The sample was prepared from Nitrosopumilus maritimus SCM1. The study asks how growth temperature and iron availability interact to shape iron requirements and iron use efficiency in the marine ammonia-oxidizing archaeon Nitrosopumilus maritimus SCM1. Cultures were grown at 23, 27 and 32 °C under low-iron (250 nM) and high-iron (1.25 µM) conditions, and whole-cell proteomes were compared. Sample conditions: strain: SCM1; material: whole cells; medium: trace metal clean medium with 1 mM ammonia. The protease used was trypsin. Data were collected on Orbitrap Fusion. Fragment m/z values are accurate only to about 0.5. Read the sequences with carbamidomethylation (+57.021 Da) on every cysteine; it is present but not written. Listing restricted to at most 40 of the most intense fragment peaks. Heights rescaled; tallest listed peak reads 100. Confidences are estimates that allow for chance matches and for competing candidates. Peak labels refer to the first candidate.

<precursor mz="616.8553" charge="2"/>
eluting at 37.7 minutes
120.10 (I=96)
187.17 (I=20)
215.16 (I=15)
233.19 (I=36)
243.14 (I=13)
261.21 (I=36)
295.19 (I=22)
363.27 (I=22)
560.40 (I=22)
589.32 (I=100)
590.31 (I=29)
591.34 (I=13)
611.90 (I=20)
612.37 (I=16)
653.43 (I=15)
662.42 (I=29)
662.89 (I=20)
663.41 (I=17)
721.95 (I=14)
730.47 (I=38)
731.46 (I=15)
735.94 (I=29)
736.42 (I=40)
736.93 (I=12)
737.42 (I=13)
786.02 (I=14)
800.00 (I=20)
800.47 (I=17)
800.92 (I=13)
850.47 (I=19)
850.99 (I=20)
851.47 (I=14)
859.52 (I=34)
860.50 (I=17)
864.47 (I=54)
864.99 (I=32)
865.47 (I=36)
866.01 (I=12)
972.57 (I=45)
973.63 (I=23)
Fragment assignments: 120.10 -> immonium F; 233.19 -> a(2); 243.14 -> b(2)-H2O; 261.21 -> b(2); 560.40 -> y(6) or b(5); 730.47 -> y(8); 731.46 -> y(8) M+1; 859.52 -> y(9); 860.50 -> y(9) M+1; 972.57 -> y(10); 973.63 -> y(10) M+1
Peptide: IFLEGLSGIGAR
Conf.: highly likely, 90%
Calculated mass: 1231.6925 Da
Precursor mass error: +2.9 ppm
Bonds covered: 3 of 11
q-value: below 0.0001
Protein match: tRNA (guanine(26)-N(2))-dimethyltransferase (Nmar_1394, A9A3M8)
Position in protein: 64-75
Stretches of unproven order: I1-F2, G5-R12